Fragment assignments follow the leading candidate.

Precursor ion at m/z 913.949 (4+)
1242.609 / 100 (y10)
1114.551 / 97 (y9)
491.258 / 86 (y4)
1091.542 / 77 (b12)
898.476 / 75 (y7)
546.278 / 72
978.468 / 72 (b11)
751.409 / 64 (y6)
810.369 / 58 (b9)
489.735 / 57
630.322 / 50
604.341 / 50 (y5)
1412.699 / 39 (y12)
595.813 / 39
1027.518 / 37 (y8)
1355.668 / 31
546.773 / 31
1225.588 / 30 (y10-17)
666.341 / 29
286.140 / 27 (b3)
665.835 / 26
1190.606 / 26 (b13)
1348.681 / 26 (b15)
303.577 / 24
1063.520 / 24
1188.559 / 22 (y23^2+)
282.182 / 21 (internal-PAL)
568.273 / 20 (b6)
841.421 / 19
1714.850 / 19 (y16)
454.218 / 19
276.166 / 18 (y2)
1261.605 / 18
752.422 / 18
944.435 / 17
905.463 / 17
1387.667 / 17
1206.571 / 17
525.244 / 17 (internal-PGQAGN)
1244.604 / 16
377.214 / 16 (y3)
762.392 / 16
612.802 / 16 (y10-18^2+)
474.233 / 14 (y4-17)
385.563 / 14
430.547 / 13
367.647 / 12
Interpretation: VGEPGQAGNPALVSAYGAGLEGGSTGIQSEFFINTTR
Confidence: 99%
Chemical formula: C159H246N44O55 | Calculated monoisotopic mass: 3651.7805 Da | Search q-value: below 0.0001 | Protein: Filamin B (FLNB, E1BKX7) | Measured neutral mass: 3651.767 Da | Stretches of unproven order: V1-E3, P4-Q6, A7-N9, P10-A11, Y16-E21, G22-T25, G26-I27, T36-R37

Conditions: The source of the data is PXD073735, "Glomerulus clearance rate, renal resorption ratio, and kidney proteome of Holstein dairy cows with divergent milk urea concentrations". Organism of origin: Bos taurus. Sample conditions: strain: German Holstein; material: kidney cortex and medulla; medium: total mixed ration, 15% crude protein. Protease: trypsin. MS/MS acquired on Q Exactive HF.